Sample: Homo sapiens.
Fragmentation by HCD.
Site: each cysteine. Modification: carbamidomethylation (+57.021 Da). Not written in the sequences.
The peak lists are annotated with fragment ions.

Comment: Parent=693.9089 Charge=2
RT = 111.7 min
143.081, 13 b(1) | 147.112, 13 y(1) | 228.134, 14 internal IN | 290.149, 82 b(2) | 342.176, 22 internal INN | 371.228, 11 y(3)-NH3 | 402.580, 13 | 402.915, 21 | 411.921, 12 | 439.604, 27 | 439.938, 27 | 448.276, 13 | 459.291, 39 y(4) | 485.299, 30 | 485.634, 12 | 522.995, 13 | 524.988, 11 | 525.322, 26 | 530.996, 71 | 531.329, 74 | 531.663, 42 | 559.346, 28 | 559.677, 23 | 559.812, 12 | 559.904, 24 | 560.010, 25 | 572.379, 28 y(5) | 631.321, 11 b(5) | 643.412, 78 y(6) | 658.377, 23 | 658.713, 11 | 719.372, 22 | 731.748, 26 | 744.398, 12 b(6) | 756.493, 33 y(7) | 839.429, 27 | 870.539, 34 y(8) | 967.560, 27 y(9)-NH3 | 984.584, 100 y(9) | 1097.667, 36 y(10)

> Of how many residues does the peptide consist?
Length: 12 residues.

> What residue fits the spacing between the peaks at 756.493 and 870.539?
Gap: 114.046 | Match: asparagine (N) | Residue mass: 114.043

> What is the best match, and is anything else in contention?
  [Carbamyl]-VFINNIALAQIK (secure)

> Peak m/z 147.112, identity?
The peak at m/z 147.112 is y(1): the last residue (K), charge 1+.